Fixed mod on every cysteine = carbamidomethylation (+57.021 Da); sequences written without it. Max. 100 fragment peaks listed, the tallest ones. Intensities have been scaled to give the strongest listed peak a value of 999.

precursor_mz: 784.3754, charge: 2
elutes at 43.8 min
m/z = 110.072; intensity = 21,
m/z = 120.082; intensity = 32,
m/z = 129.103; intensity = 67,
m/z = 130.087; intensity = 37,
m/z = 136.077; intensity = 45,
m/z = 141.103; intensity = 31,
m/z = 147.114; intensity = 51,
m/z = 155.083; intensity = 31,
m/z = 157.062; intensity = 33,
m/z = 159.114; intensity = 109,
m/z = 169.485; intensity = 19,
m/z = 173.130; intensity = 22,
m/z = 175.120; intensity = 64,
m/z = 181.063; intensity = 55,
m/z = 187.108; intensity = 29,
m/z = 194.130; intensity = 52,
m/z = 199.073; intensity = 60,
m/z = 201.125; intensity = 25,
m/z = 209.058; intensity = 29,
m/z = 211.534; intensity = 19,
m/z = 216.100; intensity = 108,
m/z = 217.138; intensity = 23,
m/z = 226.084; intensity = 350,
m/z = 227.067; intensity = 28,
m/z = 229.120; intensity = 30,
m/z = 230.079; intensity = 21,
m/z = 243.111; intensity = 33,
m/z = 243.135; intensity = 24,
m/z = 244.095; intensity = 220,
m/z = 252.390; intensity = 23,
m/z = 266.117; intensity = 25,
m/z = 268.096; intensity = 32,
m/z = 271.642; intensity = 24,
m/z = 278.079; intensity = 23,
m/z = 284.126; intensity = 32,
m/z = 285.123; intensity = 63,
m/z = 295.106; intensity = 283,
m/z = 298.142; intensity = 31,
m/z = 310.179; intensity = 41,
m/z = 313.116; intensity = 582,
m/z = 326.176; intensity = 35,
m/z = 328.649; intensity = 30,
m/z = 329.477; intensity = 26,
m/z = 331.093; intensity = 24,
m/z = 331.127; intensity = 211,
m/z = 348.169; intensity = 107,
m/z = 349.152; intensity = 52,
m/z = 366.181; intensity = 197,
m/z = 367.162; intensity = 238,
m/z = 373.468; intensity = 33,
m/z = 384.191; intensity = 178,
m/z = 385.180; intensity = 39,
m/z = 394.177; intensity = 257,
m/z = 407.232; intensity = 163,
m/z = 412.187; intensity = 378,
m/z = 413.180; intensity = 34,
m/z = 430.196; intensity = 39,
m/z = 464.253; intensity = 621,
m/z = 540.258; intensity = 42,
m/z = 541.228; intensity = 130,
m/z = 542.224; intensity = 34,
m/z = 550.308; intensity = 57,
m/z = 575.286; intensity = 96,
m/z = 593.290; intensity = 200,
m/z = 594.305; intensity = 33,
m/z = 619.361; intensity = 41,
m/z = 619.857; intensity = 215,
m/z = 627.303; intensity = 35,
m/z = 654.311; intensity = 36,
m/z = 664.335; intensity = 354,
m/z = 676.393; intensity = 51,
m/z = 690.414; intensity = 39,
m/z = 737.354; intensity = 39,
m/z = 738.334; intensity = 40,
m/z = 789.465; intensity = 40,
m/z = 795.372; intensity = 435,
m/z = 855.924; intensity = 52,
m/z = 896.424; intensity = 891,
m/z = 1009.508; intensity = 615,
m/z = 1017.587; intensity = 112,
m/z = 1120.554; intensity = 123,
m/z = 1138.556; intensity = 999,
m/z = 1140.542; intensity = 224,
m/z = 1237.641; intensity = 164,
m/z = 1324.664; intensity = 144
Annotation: 129.103 (y1-H2O), 130.087 (y1-NH3), 136.077 (Imm-Y), 147.114 (y1), 155.083 (int GP), 159.114 (int SV-CO), 187.108 (int SV), 201.125 (int VE-CO), 216.100 (a2), 226.084 (b2-H2O), 227.067 (b2-NH3), 229.120 (int VE), 243.135 (int EL), 244.095 (b2), 266.117 (int EGP-H2O), 284.126 (int EGP), 310.179 (y2), 313.116 (b3-H2O), 331.127 (b3), 407.232 (y3), 412.187 (b4-H2O), 430.196 (b4), 464.253 (y4), 541.228 (b5-H2O), 575.286 (y5-H2O), 593.290 (y5), 654.311 (b6-H2O), 664.335 (y6), 795.372 (y7), 896.424 (y8), 1009.508 (y9), 1120.554 (y10-H2O), 1138.556 (y10), 1324.664 (y12)
Candidates:
1. ENSVELTMAEGPYK - 99%
Formula: C67H106N16O25S | Theoretical neutral mass: 1566.7236 Da | Error: +8.1 ppm | Share of listed intensity explained: 68% | Bond coverage: 12 of 13 | Protein: Neutral alpha-glucosidase AB (GANAB, Q14697) | Location: 135-148 | Order taken from the database: E1-N2

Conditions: Sample source (organism): Homo sapiens. The fragments were produced by HCD.